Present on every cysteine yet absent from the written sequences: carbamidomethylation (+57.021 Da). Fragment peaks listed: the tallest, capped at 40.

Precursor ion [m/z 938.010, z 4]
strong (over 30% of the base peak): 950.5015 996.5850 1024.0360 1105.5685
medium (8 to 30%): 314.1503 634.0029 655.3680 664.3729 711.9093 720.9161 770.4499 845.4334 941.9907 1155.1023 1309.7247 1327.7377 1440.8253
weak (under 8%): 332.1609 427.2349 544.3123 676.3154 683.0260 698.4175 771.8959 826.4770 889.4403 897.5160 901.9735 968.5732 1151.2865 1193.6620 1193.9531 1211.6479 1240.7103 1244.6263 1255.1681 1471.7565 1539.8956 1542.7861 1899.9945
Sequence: GLGATLLRDVPFSIVYFPLFANLNQLGRPSSEEK
P(correct): 90%
Could also be: none close
Formula: C173H270N44O49
Calculated monoisotopic mass: 3747.9988 Da
Backbone bonds with an ion: 15 of 33
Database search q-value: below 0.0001
Protein's organism: Mus musculus
Precursor neutral mass: 3748.011 Da
Stretches of unproven order: G1-D9, P11-F12, N22-L23, N24-L26, G27-R28, P29-K34
Fragment ions:
int. PFS-H2O: 314.1503
int. PFS: 332.1609
int. PFSIV: 544.3123
y17+++: 634.0029
b13-H2O++: 655.3680
b13++: 664.3729
y6+: 676.3154
y18+++: 683.0260
b14-H2O++: 711.9093
b14++: 720.9161
b15++: 770.4499
y14++: 771.8959
y15++: 845.4334
y8+: 889.4403
b9+: 897.5160
y16++: 901.9735
y17-NH3++: 941.9907
y17++: 950.5015
b10+: 996.5850
y18++: 1024.0360
y19++: 1105.5685
y20++: 1155.1023
y21++: 1211.6479
b12+: 1240.7103
y11+: 1244.6263
y22++: 1255.1681
b13-H2O+: 1309.7247
b13+: 1327.7377
b14+: 1440.8253
y13+: 1471.7565
b15+: 1539.8956
y14+: 1542.7861
y17+: 1899.9945

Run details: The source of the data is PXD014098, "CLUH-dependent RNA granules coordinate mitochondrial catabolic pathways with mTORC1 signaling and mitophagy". The sample is from Mus musculus. Conditions of this sample: material: primary hepatocytes; genotype: liver-specific Cluh knockout. Peptides were generated by digestion with trypsin. Spectra from Q Exactive, fragmentation method HCD.